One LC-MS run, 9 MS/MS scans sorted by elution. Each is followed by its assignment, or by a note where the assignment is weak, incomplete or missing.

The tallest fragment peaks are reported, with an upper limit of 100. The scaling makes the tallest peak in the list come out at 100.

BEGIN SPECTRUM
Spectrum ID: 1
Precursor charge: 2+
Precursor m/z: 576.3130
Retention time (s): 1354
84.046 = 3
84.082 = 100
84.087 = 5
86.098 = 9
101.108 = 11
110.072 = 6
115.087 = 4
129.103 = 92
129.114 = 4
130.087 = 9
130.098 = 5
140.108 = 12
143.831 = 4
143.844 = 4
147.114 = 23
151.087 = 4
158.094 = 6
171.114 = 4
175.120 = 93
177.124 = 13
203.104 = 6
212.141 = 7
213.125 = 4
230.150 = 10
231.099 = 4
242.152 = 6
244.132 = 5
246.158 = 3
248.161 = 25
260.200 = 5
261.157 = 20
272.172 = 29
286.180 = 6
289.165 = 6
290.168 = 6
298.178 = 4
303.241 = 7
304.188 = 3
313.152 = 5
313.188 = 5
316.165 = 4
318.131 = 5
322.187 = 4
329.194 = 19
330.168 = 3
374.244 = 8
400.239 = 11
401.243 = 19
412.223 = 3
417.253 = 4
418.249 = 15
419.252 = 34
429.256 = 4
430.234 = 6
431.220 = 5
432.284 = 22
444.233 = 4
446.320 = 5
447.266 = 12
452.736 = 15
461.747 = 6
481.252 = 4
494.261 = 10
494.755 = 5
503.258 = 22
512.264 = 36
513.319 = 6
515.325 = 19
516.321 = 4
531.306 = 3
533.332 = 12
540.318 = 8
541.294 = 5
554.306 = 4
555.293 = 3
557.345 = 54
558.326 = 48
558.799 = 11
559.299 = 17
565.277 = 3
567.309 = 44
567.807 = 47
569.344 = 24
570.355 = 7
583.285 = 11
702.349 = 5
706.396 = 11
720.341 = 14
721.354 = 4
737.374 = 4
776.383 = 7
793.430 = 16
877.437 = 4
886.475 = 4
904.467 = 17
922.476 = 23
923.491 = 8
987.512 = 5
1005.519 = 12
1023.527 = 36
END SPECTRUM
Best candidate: KTESHHK(prop)TK
Reliability: fairly confident
Elemental formula: C49H82N16O16
Calculated mass: 1150.6095 Da
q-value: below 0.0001
Assignments:
84.082: imm(K-NH3)
129.103: y1-H2O
567.807: parent-NH3^2+
567.309: parent-H2O^2+
1023.527: y8
512.264: y8^2+
248.161: y2
569.344: y4
147.114: y1
922.476: y7
503.258: b8^2+
432.284: y3
904.467: b7
793.430: y6
452.736: b7^2+
720.341: b6
1005.519: b8
101.108: a1
583.285: b5
706.396: y5
230.150: b2
494.261: b8-H2O^2+
130.087: y1-NH3
212.141: b2-H2O
461.747: y7^2+
110.072: imm(H)
318.131: int TES
494.755: b8-NH3^2+
987.512: b8-H2O
213.125: b2-NH3
555.293: a5
565.277: b5-H2O
84.046: imm(E-H2O)

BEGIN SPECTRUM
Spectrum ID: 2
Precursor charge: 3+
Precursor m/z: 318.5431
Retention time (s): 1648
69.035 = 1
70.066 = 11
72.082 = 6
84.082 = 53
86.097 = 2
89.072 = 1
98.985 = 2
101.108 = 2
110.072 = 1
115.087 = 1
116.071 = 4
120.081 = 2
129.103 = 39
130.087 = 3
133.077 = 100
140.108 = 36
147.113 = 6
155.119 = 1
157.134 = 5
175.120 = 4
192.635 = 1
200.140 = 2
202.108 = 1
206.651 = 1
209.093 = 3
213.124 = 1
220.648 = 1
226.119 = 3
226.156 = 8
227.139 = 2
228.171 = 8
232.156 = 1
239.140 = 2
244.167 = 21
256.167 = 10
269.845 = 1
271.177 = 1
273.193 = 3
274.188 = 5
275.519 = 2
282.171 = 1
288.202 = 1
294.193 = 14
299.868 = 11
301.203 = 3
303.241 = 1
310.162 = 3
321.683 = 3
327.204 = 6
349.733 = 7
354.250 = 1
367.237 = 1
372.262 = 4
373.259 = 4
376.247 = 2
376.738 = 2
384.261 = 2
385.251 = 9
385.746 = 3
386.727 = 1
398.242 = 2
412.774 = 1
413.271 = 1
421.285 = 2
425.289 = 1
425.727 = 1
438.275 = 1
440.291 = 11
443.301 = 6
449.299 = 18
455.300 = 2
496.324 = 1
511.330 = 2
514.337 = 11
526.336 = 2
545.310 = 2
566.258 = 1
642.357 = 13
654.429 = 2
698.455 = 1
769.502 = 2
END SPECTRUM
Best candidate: K(prop)AK(prop)AAKPK
Reliability: leaning
Close rivals: (prop)-KAK(prop)AAKPK (doubtful)
Too few site-determining ions to place the modification firmly.
Assignments, taking the likeliest candidate:
84.082: imm(K-NH3)
129.103: y1-H2O
244.167: y2
440.291: b3
70.066: imm(P)
514.337: y5
256.167: b2
385.251: y7^2+
226.156: y2-H2O
228.171: a2
349.733: y6^2+
443.301: y4
147.113: y1
327.204: int AK(prop)A
157.134: a1
372.262: y3
130.087: y1-NH3
101.108: imm(K)
227.139: y2-NH3
455.300: int K(prop)AAK
239.140: b2-NH3
511.330: b4
769.502: y7
376.738: y7-NH3^2+
398.242: int AK(prop)AA
271.177: int AAK
698.455: y6
220.648: b3^2+
425.289: y4-H2O
354.250: y3-H2O

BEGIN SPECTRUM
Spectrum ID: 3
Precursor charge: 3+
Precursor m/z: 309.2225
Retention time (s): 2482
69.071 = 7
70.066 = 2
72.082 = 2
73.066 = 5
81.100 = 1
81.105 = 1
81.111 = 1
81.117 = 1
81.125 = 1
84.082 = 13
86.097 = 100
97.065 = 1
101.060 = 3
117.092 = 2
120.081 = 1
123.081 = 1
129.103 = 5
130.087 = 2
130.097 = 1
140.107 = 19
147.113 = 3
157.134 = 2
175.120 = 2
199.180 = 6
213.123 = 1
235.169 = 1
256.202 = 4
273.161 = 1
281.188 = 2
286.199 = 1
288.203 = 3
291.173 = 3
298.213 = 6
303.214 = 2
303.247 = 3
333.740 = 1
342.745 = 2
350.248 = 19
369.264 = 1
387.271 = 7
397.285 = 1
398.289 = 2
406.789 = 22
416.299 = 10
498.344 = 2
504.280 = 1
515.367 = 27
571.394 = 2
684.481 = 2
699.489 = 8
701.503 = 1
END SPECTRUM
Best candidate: ILK(prop)VIRK
Reliability: leaning
Close rivals: LLK(prop)VIRK (doubtful)
The I/L forms fit the peaks equally well.
Assignments, taking the likeliest candidate:
86.097: imm(L/I)
515.367: y4
406.789: y6^2+
350.248: y5^2+
84.082: imm(K-NH3)
416.299: y3
699.489: y5
298.213: int LK(prop)
199.180: a2
129.103: y1-H2O
147.113: y1
72.082: imm(V)
303.214: y2
498.344: y4-NH3
130.087: y1-NH3
398.289: y3-H2O
369.264: int VIR

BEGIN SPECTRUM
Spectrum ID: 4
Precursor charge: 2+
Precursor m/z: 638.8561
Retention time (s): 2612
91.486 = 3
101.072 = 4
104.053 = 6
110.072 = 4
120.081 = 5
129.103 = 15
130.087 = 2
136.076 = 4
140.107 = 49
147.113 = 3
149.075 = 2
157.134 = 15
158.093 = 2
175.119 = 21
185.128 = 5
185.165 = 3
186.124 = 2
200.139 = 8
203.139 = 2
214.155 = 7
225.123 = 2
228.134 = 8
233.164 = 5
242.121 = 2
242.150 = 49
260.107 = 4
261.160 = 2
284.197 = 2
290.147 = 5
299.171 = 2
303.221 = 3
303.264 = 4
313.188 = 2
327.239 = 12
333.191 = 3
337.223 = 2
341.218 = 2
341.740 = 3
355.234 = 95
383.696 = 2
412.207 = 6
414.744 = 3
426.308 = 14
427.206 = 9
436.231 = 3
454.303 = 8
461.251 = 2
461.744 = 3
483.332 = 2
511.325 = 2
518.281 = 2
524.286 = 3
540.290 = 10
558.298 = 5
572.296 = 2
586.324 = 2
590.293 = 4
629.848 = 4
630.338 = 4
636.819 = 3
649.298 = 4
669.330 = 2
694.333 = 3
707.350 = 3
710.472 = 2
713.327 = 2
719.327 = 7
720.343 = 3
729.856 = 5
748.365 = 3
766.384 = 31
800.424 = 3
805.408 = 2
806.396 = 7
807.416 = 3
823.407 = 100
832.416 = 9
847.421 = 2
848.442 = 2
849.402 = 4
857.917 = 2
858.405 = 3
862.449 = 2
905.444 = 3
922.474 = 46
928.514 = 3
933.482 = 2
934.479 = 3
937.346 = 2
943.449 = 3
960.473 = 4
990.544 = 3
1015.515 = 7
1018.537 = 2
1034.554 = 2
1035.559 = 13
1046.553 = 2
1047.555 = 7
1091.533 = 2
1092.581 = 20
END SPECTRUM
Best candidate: K(prop)GLVGPELHDR
Reliability: fairly confident
Elemental formula: C56H93N17O17
Calculated mass: 1275.6935 Da
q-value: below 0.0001
Assignments:
823.407: y7
355.234: b3
242.150: b2
922.474: y8
766.384: y6
175.119: y1
1092.581: y10
157.134: a1
426.308: a4
1035.559: y9
327.239: a3
540.290: y4
427.206: y3
454.303: b4
214.155: a2
412.207: y7^2+
290.147: y2
629.848: parent-H2O^2+
110.072: imm(H)
630.338: parent-NH3^2+
461.744: y8^2+
905.444: y8-NH3
225.123: b2-NH3
518.281: y9^2+
1018.537: y9-NH3
483.332: a5
337.223: b3-H2O
669.330: y5
511.325: b5
383.696: y6^2+
158.093: y1-NH3

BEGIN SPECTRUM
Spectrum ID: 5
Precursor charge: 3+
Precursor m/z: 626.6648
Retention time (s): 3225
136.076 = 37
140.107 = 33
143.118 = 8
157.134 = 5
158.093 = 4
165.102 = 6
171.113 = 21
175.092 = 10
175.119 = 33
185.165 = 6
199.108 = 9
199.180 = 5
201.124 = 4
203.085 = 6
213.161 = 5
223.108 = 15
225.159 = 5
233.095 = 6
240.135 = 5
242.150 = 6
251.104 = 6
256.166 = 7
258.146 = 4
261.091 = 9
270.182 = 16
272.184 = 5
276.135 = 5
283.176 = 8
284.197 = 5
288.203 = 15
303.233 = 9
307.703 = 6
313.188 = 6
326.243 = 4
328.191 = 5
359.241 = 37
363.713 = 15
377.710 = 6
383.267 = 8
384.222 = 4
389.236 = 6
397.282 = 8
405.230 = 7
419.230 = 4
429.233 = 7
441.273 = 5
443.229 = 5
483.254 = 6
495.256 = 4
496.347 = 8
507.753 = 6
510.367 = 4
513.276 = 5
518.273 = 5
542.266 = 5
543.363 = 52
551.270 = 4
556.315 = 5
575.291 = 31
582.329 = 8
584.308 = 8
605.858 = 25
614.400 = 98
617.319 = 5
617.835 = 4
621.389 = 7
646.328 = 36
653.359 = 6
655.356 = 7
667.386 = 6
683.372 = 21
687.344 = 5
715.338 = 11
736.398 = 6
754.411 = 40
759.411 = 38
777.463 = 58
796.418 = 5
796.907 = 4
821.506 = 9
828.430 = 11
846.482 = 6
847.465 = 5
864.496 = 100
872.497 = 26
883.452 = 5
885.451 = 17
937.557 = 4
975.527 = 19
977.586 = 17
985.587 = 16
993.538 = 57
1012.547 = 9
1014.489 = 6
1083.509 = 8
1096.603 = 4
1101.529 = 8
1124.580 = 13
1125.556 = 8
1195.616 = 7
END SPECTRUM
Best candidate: TPGKEAVAMESYAK(prop)ALR
Reliability: fairly confident
Elemental formula: C82H136N22O26S
Calculated mass: 1876.9717 Da
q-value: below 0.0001
Assignments:
864.496: y7
614.400: y5
777.463: y6
993.538: y8
543.363: y4
754.411: b8
136.076: imm(Y)
359.241: y3
175.119: y1
683.372: b7
171.113: a2
975.527: y8-H2O
885.451: b9
223.108: int SY-CO
288.203: y2
1124.580: y9
175.092: int AM-CO
261.091: int ME
199.108: b2
1101.529: b11
584.308: b6
1083.509: b11-H2O
582.329: int PGKEAV
283.176: int PGK
256.166: int AK(prop)
1195.616: y10
377.710: b8^2+
736.398: b8-H2O
307.703: y5^2+
1014.489: b10
389.236: y6^2+
242.150: int AVA
507.753: b10^2+
251.104: int SY
203.085: int AM
233.095: int ME-CO
483.254: int PGKEA
846.482: y7-H2O
847.465: y7-NH3
542.266: b11-H2O^2+
443.229: b9^2+
240.135: int KE-H2O
272.184: y4^2+
551.270: b11^2+
384.222: b4
419.230: int YAK(prop)
258.146: int KE
495.256: b5-H2O
158.093: y1-NH3

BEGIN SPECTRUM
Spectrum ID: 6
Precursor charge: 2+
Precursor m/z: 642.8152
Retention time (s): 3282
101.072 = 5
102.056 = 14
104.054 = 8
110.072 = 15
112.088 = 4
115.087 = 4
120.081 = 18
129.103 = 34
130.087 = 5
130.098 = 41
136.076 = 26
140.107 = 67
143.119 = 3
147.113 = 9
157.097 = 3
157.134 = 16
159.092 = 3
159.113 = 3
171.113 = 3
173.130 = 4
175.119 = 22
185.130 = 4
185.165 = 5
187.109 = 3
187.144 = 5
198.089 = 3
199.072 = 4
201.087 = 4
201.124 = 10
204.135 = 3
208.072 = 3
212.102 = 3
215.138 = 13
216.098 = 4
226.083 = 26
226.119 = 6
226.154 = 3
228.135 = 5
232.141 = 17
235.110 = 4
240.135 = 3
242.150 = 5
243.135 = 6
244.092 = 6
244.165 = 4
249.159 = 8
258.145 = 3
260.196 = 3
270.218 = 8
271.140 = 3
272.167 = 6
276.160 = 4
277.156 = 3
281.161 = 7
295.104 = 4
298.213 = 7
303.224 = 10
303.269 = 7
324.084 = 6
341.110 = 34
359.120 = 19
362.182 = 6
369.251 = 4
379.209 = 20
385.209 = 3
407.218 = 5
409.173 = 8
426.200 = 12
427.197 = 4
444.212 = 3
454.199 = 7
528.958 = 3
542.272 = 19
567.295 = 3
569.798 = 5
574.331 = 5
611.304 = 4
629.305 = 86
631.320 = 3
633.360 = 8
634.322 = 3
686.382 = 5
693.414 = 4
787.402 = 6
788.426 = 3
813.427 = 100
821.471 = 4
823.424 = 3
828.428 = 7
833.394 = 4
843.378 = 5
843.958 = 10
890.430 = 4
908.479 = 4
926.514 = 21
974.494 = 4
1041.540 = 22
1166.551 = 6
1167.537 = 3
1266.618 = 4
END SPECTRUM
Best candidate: ENDIK(prop)SYFGR
Reliability: fairly confident
Elemental formula: C57H85N15O19
Calculated mass: 1283.6146 Da
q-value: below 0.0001
Assignments:
813.427: y6
629.305: y5
341.110: b3-H2O
136.076: imm(Y)
226.083: b2-H2O
1041.540: y8
175.119: y1
926.514: y7
379.209: y3
359.120: b3
542.272: y4
120.081: imm(F)
232.141: y2
102.056: a1
270.218: int IK(prop)-CO
454.199: b4-H2O
298.213: int IK(prop)
362.182: y3-NH3
244.092: b2
407.218: y6^2+
112.088: imm(R-NH3)
216.098: a2

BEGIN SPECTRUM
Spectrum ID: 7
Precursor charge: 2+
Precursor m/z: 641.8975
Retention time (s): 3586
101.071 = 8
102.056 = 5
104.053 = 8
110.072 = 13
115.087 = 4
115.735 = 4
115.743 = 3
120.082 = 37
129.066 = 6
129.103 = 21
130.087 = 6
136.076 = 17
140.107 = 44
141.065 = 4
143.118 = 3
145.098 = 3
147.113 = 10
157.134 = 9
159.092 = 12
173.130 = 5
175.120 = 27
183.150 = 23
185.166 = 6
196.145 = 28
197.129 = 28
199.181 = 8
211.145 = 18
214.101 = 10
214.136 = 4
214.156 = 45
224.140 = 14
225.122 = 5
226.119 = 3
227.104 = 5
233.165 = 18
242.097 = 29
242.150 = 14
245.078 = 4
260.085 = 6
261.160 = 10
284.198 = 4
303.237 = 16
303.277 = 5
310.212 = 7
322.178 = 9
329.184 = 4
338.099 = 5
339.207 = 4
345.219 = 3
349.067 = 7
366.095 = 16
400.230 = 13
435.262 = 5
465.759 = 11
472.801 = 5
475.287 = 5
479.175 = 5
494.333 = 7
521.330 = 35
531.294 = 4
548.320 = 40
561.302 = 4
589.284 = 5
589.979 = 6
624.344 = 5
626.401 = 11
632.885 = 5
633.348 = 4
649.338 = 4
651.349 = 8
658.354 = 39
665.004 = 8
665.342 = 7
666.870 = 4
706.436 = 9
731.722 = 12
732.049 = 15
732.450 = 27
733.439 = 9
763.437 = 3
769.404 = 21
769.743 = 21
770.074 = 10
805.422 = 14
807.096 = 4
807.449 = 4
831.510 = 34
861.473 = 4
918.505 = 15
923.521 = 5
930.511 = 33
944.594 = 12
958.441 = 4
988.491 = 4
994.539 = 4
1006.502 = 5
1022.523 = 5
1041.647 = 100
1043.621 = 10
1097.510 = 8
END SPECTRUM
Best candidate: QLPLVK(prop)PYLR
Reliability: fairly confident
Elemental formula: C62H103N15O14
Calculated mass: 1281.7809 Da
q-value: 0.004
Assignments:
1041.647: y8
214.156: a2
548.320: y4
521.330: y8^2+
831.510: y6
175.120: y1
732.450: y5
136.076: imm(Y)
224.140: b2-H2O
242.150: b2
944.594: y7
322.178: b3-NH3
101.071: a1
494.333: int PLVK(prop)
310.212: int PLV
435.262: b4-NH3
225.122: b2-NH3
472.801: y7^2+
531.294: y4-NH3
339.207: b3

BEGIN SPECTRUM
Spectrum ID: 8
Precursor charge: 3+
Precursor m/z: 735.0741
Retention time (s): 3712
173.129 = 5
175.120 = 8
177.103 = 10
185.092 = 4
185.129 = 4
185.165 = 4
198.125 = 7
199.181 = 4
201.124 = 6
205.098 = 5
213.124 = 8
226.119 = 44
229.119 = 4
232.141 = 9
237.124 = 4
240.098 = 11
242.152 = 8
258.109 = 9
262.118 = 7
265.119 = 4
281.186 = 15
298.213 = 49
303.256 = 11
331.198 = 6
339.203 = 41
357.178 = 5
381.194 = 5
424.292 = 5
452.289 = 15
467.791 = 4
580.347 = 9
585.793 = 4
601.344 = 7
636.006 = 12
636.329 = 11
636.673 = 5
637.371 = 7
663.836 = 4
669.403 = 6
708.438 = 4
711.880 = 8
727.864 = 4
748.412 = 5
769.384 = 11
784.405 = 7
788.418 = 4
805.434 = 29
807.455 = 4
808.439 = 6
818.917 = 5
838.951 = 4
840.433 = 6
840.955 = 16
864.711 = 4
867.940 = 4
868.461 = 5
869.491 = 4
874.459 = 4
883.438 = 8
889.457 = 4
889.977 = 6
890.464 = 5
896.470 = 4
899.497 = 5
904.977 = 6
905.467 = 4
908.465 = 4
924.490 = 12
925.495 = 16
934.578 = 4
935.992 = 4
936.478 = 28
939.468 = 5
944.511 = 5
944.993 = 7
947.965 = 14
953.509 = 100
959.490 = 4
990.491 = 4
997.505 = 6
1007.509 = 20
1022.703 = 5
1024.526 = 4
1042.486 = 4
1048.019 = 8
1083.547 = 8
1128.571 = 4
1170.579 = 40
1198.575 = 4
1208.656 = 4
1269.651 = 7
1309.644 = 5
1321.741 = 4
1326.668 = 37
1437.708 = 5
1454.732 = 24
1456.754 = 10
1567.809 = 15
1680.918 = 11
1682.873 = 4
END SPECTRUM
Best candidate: LK(prop)PQLLQGVYAMGFNRPSK
Reliability: fairly confident
Elemental formula: C101H163N27O26S
Calculated mass: 2202.1983 Da
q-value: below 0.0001
Assignments:
953.509: y17^2+
298.213: b2
226.119: int PQ
339.203: int PQL
1170.579: y10
1326.668: y12
805.434: y7
936.478: y8
1454.732: y13
1007.509: y9
840.955: y15^2+
1567.809: y14
452.289: int PQLL
281.186: b2-NH3
636.006: y17^3+
177.103: int GF-CO
580.347: int PQLLQ
242.152: int QL
944.993: y17-NH3^2+
784.405: y14^2+
262.118: int FN
601.344: y5
637.371: int PQLLQG
1269.651: y11
198.125: int PQ-CO
904.977: y16^2+
331.198: y3
1437.708: y13-NH3
748.412: y6
1309.644: y12-NH3
944.511: y17-H2O^2+
205.098: int GF
896.470: y16-NH3^2+
990.491: y9-NH3
788.418: y7-NH3
727.864: y13^2+
585.793: y10^2+
663.836: y12^2+
467.791: b8^2+
934.578: b8
185.092: int PS

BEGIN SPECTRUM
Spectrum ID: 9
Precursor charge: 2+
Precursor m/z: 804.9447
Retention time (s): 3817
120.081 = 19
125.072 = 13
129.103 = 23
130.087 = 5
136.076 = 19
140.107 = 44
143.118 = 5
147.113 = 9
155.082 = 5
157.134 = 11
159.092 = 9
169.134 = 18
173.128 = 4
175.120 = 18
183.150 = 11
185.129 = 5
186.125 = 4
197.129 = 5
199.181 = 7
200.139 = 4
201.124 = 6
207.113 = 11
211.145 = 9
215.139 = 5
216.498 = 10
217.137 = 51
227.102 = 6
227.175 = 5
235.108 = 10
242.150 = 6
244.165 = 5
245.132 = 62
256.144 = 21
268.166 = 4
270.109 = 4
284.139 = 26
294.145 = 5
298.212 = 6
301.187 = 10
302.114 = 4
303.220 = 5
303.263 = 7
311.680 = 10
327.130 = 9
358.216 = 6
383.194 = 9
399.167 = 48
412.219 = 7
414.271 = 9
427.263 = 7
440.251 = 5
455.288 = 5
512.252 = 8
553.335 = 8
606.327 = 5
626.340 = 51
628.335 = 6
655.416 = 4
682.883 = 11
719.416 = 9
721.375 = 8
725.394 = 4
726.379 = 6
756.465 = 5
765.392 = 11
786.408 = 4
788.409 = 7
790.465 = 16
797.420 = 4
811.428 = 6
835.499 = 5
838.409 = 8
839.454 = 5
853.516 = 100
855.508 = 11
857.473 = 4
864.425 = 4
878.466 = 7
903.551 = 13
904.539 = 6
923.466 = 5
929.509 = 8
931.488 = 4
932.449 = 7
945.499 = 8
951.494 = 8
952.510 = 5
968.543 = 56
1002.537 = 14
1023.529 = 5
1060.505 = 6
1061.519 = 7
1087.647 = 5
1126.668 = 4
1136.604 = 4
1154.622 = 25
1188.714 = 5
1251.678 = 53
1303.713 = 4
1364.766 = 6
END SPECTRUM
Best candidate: IMLPWDPTGK(prop)IGPK
Reliability: fairly confident
Elemental formula: C76H121N17O19S
Calculated mass: 1607.8745 Da
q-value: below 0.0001
Assignments:
853.516: y8
245.132: b2
968.543: y9
1251.678: y11
217.137: a2
626.340: y11^2+
399.167: int PWD
284.139: int PW
1154.622: y10
129.103: y1-H2O
256.144: int PW-CO
183.150: int LP-CO
682.883: y12^2+
301.187: y3
159.092: imm(W)
211.145: int LP
147.113: y1
414.271: y4
553.335: int PTGK(prop)I
512.252: int LPWD
427.263: y8^2+
298.212: int K(prop)I
242.150: int GK(prop)
1364.766: y12
358.216: b3
835.499: y8-H2O
440.251: int PTGK(prop)
155.082: int GP
756.465: y7
244.165: y2
130.087: y1-NH3
1136.604: y10-H2O
655.416: y6
268.166: int IGP
302.114: int WD

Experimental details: Source organism: Homo sapiens. The proteins were cleaved with trypsin. Mass spectrometer Q Exactive HF, fragmentation HCD.